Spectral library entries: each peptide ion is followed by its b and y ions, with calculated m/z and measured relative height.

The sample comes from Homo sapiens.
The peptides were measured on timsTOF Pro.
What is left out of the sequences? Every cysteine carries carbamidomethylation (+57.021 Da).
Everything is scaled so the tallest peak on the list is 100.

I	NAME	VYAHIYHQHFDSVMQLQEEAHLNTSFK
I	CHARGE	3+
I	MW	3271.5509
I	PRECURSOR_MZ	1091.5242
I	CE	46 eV
| m/z | rel_int (%) | assignment |
| ---: | ---: | ---: |
| 263.139 | 52 | b2 |
| 471.235 | 82 | b4 |
| 482.261 | 64 | y4 |
| 584.319 | 100 | b5 |
| 596.304 | 66 | y5 |
| 706.331 | 60 | b11++ |
| 709.388 | 86 | y6 |
| 747.382 | 70 | b6 |
| 799.381 | 85 | b13++ |
| 884.441 | 95 | b7 |
| 928.930 | 9 | b15++ |
| 1012.500 | 47 | b8 |
| 1046.526 | 48 | y9 |
| 1303.628 | 26 | y11 |
| 1401.669 | 75 | y23++ |
| 1470.198 | 58 | y24++ |
| 1675.811 | 20 | y14 |

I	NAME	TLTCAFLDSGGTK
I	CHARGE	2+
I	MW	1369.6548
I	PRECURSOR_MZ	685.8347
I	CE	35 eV
| m/z | rel_int (%) | assignment |
| ---: | ---: | ---: |
| 362.203 | 73 | y4 |
| 449.235 | 36 | y5 |
| 564.262 | 59 | y6 |
| 677.346 | 66 | y7 |
| 694.323 | 57 | b6 |
| 824.415 | 100 | y8 |
| 895.452 | 35 | y9 |
| 1055.483 | 40 | y10 |
| 1156.530 | 50 | y11 |

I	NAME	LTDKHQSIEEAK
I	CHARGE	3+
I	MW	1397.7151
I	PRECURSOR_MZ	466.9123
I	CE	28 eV
| m/z | rel_int (%) | assignment |
| ---: | ---: | ---: |
| 471.238 | 69 | y8++ |
| 476.235 | 35 | y4 |
| 526.772 | 41 | b9++ |
| 535.285 | 47 | y9++ |
| 589.319 | 100 | y5 |
| 595.320 | 28 | b5 |
| 643.323 | 100 | y11++ |
| 676.351 | 44 | y6 |
| 804.410 | 31 | y7 |
| 810.410 | 33 | b7 |
| 941.469 | 50 | y8 |
| 1069.564 | 47 | y9 |